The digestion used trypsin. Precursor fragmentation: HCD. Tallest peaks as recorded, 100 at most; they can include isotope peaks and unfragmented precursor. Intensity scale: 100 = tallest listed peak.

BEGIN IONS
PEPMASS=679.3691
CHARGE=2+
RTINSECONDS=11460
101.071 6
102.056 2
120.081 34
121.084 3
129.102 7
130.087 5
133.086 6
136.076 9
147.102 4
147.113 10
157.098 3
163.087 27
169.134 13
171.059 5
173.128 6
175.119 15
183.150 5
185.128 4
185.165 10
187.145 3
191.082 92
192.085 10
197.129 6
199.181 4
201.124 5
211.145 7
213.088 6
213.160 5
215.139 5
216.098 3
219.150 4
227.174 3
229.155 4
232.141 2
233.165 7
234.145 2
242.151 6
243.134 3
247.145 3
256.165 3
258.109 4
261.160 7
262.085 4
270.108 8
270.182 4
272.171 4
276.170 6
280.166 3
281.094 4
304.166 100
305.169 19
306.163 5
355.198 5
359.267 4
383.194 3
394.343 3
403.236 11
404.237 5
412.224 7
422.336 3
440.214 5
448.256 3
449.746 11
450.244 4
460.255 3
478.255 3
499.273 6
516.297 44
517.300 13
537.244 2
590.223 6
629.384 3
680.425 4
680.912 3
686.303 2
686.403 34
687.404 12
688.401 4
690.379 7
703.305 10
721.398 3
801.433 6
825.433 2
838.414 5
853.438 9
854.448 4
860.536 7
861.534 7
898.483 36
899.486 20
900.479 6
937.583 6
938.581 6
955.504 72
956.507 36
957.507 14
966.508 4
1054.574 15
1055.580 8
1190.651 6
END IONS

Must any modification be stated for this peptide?
Yes, the following: carbamylation on the N-terminus.

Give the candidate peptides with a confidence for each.
[Carbamyl]-FLVGPDGIPIMR
Assignment confidence: near certain, 99%

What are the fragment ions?
120.081 -> imm(F), 121.084 -> imm(F) iso1, 129.102 -> int VG-CO, 157.098 -> int VG, 163.087 -> a1, 175.119 -> y1, 183.150 -> int IP-CO, 185.165 -> int LV-CO, 191.082 -> b1, 192.085 -> b1 iso1, 211.145 -> int IP, 213.088 -> int PD, 213.160 -> int LV, 270.108 -> int GPD, 270.182 -> int LVG, 276.170 -> a2, 304.166 -> b2, 305.169 -> b2 iso1, 306.163 -> y2, 383.194 -> int PDGI, 403.236 -> b3, 404.237 -> b3 iso1, 449.746 -> y8++, 450.244 -> y8++ iso1, 460.255 -> b4, 478.255 -> y9++, 499.273 -> y4-NH3, 516.297 -> y4, 517.300 -> y4 iso1, 629.384 -> y5, 686.403 -> y6, 687.404 -> y6 iso1, 688.401 -> y6 iso2, 801.433 -> y7, 898.483 -> y8, 899.486 -> y8 iso1, 955.504 -> y9, 956.507 -> y9 iso1, 957.507 -> y9 iso2, 1054.574 -> y10, 1055.580 -> y10 iso1

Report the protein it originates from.
Glutathione peroxidase 3 (GPX3, P22352), residues 186 to 197.